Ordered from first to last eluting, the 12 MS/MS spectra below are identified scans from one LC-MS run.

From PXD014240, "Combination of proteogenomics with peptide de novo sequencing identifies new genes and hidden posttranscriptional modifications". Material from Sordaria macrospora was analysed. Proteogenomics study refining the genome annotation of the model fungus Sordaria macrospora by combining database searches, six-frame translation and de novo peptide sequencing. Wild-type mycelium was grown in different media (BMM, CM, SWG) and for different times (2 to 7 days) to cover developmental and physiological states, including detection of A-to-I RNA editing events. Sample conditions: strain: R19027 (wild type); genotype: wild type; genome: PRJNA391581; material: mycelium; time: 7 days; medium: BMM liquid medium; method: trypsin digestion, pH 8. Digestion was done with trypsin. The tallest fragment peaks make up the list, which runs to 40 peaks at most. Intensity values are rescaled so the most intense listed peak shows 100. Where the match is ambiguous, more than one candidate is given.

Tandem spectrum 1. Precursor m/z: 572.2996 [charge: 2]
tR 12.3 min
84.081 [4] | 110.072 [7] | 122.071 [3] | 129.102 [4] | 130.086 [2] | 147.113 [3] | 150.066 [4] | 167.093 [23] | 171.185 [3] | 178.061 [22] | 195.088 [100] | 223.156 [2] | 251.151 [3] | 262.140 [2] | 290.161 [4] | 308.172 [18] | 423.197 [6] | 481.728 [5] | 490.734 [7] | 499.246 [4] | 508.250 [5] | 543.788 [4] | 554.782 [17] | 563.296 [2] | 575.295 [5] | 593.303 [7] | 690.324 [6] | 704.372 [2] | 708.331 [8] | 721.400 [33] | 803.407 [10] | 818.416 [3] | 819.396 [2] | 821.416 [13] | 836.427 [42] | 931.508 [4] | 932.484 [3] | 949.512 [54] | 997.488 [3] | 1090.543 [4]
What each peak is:
y1 +K 147.113
y2 +D 262.140
y6 721.400
y7 +D 836.427
y8 +L 949.512
y9²⁺ +H 543.788
b2 +GH 195.088
b3 +L 308.172
b4 +D 423.197
b9 997.488
b9²⁺ 499.246
y1-H2O 129.102
y1-NH3 130.086
y6-NH3 704.372
y7-H2O 818.416
y7-NH3 819.396
y8-H2O 931.508
y8-NH3 932.484
b3-H2O 290.161
b9-NH3²⁺ 490.734
a2 167.093
p-H2O²⁺ 563.296
internal-HL-CO 223.156
internal-HL 251.151
K-NH3 immonium 84.081
H immonium 110.072
Likeliest peptide: GHLDGFRVDK, probability 0.99
Backbone bonds with an ion: 6 of 9

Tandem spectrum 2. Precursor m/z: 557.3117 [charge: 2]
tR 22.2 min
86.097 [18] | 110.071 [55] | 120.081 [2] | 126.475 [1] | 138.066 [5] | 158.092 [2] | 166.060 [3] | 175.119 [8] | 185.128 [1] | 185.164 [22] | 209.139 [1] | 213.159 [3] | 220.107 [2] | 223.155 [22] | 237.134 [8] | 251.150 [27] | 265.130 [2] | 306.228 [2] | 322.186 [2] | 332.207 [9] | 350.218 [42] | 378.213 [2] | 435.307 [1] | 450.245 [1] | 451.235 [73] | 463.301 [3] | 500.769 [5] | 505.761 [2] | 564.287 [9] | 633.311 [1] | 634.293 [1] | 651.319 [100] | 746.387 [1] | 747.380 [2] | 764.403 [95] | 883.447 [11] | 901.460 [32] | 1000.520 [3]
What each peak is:
y1 +R 175.119
y2 +F 322.186
y3 +Q 450.245
y4 +N 564.287
y5 +S 651.319
y6 +L 764.403
y7 +H 901.460
y7²⁺ 451.235
y8 +V 1000.520
y8²⁺ 500.769
b2 +LV 213.159
b3 +H 350.218
b4 +L 463.301
y1-NH3 158.092
y5-H2O 633.311
y5-NH3 634.293
y6-H2O 746.387
y6-NH3 747.380
y7-H2O 883.447
b3-H2O 332.207
a2 185.164
a4 435.307
internal-VH-CO 209.139
internal-HL-CO 223.155
internal-VH 237.134
internal-HL 251.150
L/I immonium 86.097
H immonium 110.071
F immonium 120.081
Likeliest peptide: LVHLSNQFR, probability 0.99
Backbone bonds with an ion: 8 of 8

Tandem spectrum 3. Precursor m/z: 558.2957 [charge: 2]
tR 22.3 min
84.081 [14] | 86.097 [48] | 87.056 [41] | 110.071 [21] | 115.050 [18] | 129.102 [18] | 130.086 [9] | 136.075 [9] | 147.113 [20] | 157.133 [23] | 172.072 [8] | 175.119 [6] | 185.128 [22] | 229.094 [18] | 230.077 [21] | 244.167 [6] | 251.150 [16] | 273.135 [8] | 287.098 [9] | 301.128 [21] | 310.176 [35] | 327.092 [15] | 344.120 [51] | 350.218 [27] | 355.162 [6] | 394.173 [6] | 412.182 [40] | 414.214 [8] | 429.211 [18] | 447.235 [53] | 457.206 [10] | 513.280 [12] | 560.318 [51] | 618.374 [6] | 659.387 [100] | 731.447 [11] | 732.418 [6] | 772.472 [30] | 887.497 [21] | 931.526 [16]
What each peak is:
y1 +K 147.113
y2 +Y 310.176
y3 +H 447.235
y4 +L 560.318
y5 +V 659.387
y6 +I 772.472
y7 +D 887.497
b2 +GG 115.050
b3 +N 229.094
b4 +D 344.120
b5 +I 457.206
y1-H2O 129.102
y1-NH3 130.086
b4-NH3 327.092
a2 87.056
a5 429.211
internal-GN 172.072
internal-ND 230.077
internal-LH 251.150
internal-HY-CO 273.135
internal-GND 287.098
internal-HY 301.128
internal-VLH 350.218
internal-LHY 414.214
internal-VLHY 513.280
K-NH3 immonium 84.081
L/I immonium 86.097
H immonium 110.071
Y immonium 136.075
Likeliest peptide: GGNDIVLHYK, probability 0.99
Backbone bonds with an ion: 8 of 9

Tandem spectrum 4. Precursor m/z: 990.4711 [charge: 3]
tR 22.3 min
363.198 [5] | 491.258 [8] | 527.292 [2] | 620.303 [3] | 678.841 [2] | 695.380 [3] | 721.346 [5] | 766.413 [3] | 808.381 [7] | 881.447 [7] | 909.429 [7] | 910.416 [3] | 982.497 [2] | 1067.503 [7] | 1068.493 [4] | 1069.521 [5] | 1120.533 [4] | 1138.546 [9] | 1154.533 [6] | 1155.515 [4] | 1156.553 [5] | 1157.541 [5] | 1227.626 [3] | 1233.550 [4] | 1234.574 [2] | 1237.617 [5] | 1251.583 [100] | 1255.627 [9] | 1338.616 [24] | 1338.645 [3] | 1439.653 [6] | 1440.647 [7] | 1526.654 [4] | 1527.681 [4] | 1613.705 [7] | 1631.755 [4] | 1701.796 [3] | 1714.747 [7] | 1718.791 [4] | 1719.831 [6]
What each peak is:
y3 +STR 363.198
y5 +GA 491.258
y6 +E 620.303
y7 +T 721.346
y8 +S 808.381
y9 +T 909.429
y11 +GT 1067.503
y12 +S 1154.533
y13 +P 1251.583
y14 +S 1338.616
y15 +T 1439.653
y17 +SS 1613.705
y18 +T 1714.747
b5 527.292
b7 +PA 695.380
b8 +A 766.413
b9 +D 881.447
b10 +T 982.497
b11 +S 1069.521
b12 +S 1156.553
b13 +V 1255.627
b14²⁺ +T 678.841
b17 +SST 1631.755
b18 +S 1718.791
y13-H2O 1233.550
y13-NH3 1234.574
b12-H2O 1138.546
b13-H2O 1237.617
b14-H2O 1338.645
b18-NH3 1701.796
a13 1227.626
y15 isotope 1440.647
Likeliest peptide: ATRPTPAADTSSVTSSTSPSGTTSTEGASTR, probability 0.99
Backbone bonds with an ion: 20 of 30

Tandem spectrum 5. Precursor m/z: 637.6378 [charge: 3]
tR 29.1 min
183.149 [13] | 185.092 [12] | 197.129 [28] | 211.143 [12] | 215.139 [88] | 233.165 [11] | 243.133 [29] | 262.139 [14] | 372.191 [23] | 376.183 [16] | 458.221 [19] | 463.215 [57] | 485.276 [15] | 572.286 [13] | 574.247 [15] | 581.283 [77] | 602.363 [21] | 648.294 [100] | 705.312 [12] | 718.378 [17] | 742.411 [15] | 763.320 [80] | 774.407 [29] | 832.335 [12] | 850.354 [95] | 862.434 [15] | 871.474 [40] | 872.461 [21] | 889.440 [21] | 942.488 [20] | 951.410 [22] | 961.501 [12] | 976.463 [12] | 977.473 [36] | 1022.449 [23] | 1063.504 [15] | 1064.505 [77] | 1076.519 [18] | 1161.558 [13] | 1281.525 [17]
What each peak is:
y2 +DK 262.139
y3 +N 376.183
y4 +S 463.215
y6 +GQ 648.294
y7 +D 763.320
y8 +S 850.354
y9 +T 951.410
y10 +A 1022.449
b2 +EL 243.133
y5-NH3 574.247
y8-H2O 832.335
b3-H2O 372.191
b4-H2O 485.276
b6-H2O 742.411
b8-H2O 942.488
a2 215.139
internal-KEEA 458.221
Likeliest peptide: ELFLKEEATSDGQSNDK, probability 0.99
Backbone bonds with an ion: 9 of 16

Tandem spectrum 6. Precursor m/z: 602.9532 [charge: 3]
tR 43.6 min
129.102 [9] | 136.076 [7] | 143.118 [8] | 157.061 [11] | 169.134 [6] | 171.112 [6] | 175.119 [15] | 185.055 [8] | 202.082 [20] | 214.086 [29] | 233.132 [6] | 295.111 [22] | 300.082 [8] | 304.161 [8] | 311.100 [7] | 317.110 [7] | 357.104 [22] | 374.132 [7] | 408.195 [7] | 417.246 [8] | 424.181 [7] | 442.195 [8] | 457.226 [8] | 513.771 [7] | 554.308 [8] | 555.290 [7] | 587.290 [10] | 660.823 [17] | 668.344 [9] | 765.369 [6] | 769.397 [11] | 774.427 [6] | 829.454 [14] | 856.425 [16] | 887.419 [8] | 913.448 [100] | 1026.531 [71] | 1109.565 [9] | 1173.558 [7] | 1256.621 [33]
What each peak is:
y1 +R 175.119
y2 +E 304.161
y3 +L 417.246
y4 +H 554.308
y5 +N 668.344
y6 +T 769.397
y7 +S 856.425
y8 +G 913.448
y8²⁺ 457.226
y9 +I 1026.531
y9²⁺ 513.771
y10 +M[+15.9949] 1173.558
y10²⁺ 587.290
y11²⁺ +F 660.823
b2 +SN 202.082
b3 +D 317.110
b4 +G 374.132
y10-CH4SO 1109.565
y10-CH4SO²⁺ 555.290
b2-NH3 185.055
b3-NH3 300.082
b4-NH3 357.104
internal-GI-CO 143.118
internal-GI 171.112
internal-FM[+15.9949] 295.111
internal-IFM[+15.9949] 408.195
Likeliest peptide: SNDGIFM[+15.9949]IGSTNHLER, probability 0.99
Backbone bonds with an ion: 14 of 15

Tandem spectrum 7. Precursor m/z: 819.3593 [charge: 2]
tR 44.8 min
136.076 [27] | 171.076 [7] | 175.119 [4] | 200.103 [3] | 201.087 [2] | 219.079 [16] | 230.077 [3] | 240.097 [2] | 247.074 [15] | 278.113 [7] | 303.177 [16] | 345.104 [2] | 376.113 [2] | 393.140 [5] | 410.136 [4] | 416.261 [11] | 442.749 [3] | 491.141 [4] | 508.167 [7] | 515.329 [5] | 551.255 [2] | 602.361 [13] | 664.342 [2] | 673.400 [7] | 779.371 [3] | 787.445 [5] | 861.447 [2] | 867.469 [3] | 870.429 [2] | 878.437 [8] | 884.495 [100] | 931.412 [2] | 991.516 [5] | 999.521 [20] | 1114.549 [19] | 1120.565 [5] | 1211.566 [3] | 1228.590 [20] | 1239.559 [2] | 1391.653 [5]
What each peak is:
y1 +R 175.119
y3 +GA 303.177
y4 +I 416.261
y5 +V 515.329
y6 +S 602.361
y7 +A 673.400
y8 +N 787.445
y9 +P 884.495
y9²⁺ 442.749
y10 +D 999.521
y11 +D 1114.549
y12 +N 1228.590
y13 +Y 1391.653
b2 +DM 247.074
b3 +Y 410.136
y9-NH3 867.469
y12-NH3 1211.566
a2 219.079
internal-ND 230.077
internal-YN 278.113
internal-NDD 345.104
internal-YND 393.140
internal-YNDD 508.167
Y immonium 136.076
Likeliest peptide: DMYNDDPNASVIGAR, probability 0.90
Backbone bonds with an ion: 12 of 14

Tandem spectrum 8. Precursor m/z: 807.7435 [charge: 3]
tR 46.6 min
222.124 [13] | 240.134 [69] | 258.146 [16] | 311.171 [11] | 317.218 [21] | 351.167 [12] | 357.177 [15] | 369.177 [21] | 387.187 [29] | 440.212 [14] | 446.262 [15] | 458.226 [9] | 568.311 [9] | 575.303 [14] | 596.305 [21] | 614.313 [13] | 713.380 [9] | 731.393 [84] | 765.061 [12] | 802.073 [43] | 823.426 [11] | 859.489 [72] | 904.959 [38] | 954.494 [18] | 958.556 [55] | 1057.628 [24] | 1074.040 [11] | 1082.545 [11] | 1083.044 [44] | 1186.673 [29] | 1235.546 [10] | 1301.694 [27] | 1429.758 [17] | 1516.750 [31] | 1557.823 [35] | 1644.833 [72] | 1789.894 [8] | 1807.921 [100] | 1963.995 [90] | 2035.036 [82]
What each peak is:
y3 +GLK 317.218
y4 +E 446.262
y5 +E 575.303
y7 +GV 731.393
y8 +K 859.489
y9 +V 958.556
y10 +V 1057.628
y11 +E 1186.673
y12 +D 1301.694
y13 +Q 1429.758
y15 +GA 1557.823
y16 +S 1644.833
y17 +Y 1807.921
y19 +GV 1963.995
y20 +A 2035.036
y21²⁺ +E 1082.545
b2 +EK 258.146
b3 +E 387.187
b4 +A 458.226
b6 +GV 614.313
b12 1235.546
y7-H2O 713.380
y17-H2O 1789.894
y21-NH3²⁺ 1074.040
b2-H2O 240.134
b3-H2O 369.177
b4-H2O 440.212
b6-H2O 596.305
p-NH3³⁺ 802.073
internal-EAGV 357.177
Likeliest peptide: EKEAGVYSGAQDEVVKGVEEGLK, probability 0.99
Backbone bonds with an ion: 16 of 22

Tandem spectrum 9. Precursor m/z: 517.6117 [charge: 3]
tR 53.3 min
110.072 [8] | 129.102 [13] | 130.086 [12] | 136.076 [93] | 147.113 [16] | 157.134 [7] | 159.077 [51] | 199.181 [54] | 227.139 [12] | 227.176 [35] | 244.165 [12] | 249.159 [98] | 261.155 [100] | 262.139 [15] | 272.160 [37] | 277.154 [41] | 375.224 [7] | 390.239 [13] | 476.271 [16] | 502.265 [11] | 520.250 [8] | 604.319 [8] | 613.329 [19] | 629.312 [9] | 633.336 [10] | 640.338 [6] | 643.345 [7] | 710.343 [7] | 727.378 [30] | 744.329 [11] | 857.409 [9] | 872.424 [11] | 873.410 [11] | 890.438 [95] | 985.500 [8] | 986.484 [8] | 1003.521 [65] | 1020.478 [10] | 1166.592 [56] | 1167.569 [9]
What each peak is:
y1 +K 147.113
y2 +D 262.139
y3 +L 375.224
y4 +T 476.271
y5 +H 613.329
y6 +N 727.378
y7 +Y 890.438
y8 +L 1003.521
y8²⁺ 502.265
y9 +Y 1166.592
y10²⁺ +L 640.338
b2 +SA 159.077
b3 +L 272.160
y1-H2O 129.102
y1-NH3 130.086
y6-NH3 710.343
y7-H2O 872.424
y7-NH3 873.410
a3 244.165
internal-LL-CO 199.181
internal-LL 227.176
internal-LY-CO 249.159
internal-LY 277.154
internal-LLY 390.239
H immonium 110.072
Y immonium 136.076
Likeliest peptide: SALLYLYNHTLDK, probability 0.99
Backbone bonds with an ion: 11 of 12

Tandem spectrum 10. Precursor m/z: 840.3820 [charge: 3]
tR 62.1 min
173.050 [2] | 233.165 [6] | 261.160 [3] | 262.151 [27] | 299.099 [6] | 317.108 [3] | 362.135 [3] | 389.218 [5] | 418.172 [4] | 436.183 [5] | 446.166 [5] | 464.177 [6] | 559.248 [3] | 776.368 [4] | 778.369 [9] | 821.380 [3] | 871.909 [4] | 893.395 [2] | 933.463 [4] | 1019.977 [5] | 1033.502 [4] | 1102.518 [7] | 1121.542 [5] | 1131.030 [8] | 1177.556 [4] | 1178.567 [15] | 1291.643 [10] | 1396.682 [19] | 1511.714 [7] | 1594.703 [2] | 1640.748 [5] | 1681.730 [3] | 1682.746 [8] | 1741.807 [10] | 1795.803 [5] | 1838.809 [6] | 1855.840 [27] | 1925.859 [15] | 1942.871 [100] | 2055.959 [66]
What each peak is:
y2 +SR 262.151
y8 778.369
y9 +D 893.395
y13 1396.682
y14 +D 1511.714
y15 +E 1640.748
y16 +T 1741.807
y18 +SN 1942.871
y19 +L 2055.959
b4 317.108
b5 +F 464.177
y12-H2O 1291.643
y18-NH3 1925.859
y19-NH3²⁺ 1019.977
b4-H2O 299.099
b5-H2O 446.166
b6-H2O 559.248
a5 436.183
Likeliest peptide: DGSGFLSNTEDSFIRDGGVSTDSR, probability 0.90
Backbone bonds with an ion: 10 of 23
Likely co-fragmented peptide: FIQLGSTGVWQTEGR [z=2] - b2 261.160, b3 389.218, y6 776.368, y9 1033.502, y11 1177.556

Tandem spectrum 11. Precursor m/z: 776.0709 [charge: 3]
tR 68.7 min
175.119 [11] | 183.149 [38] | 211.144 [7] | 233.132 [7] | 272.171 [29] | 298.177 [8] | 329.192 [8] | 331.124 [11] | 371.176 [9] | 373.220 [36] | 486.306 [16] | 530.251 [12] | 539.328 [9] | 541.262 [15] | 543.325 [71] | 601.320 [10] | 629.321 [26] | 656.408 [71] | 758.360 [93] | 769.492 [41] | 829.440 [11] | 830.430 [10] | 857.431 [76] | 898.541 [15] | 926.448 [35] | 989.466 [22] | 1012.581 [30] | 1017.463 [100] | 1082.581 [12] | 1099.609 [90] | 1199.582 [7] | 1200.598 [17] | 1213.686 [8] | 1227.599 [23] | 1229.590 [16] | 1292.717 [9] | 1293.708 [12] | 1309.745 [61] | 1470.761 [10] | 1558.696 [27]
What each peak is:
y1 +R 175.119
y2 +P 272.171
y3 +T 373.220
y4 +L 486.306
y5 +G 543.325
y6 +L 656.408
y7 +I 769.492
y8 +E 898.541
y9 +N 1012.581
y10 +S 1099.609
y12 +PI 1309.745
b4 530.251
b5 +V 629.321
b6 +E 758.360
b7 +V 857.431
b8 +C[+57.0215] 1017.463
b10 +PI 1227.599
y10-NH3 1082.581
y12-NH3 1292.717
b6-NH3²⁺ 371.176
a5 601.320
a7 829.440
a8 989.466
internal-PI-CO 183.149
internal-PI 211.144
internal-PIS 298.177
internal-SNE 331.124
internal-PISNE 541.262
Likeliest peptide: RNVC[+57.0215]VEVC[+57.0215]PISNEILGLTPR, probability 0.99
Backbone bonds with an ion: 15 of 19

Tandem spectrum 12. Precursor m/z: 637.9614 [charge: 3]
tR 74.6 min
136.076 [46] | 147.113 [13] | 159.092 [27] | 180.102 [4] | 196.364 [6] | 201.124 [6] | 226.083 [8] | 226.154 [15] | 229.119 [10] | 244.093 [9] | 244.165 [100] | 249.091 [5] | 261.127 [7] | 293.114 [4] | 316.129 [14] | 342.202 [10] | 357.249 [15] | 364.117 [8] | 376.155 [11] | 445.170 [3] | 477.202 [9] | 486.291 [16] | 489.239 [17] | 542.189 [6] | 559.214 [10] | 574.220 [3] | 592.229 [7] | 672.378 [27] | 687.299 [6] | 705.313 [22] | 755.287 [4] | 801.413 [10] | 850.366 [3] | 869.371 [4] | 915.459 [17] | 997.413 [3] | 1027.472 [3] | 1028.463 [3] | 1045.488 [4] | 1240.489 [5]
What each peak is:
y1 +K 147.113
y2 +P 244.165
y3 +I 357.249
y4 +E 486.291
y5 +W 672.378
y6 +E 801.413
y7 +N 915.459
b2 +ID 229.119
b3 +I 342.202
b4 +M[+15.9949] 489.239
b6 +TD 705.313
b8 +YE 997.413
y2-H2O 226.154
y8-NH3 1027.472
b6-H2O 687.299
b7-H2O 850.366
a2 201.124
internal-EN-H2O 226.083
internal-EN 244.093
internal-M[+15.9949]T 249.091
internal-IM[+15.9949] 261.127
internal-YE 293.114
internal-EW 316.129
internal-M[+15.9949]TD 364.117
internal-DIM[+15.9949] 376.155
internal-EWE 445.170
internal-DIM[+15.9949]T 477.202
internal-ENEW 559.214
Y immonium 136.076
W immonium 159.092
Likeliest peptide: IDIM[+15.9949]TDYENEWEIPK, probability 0.99
Backbone bonds with an ion: 11 of 14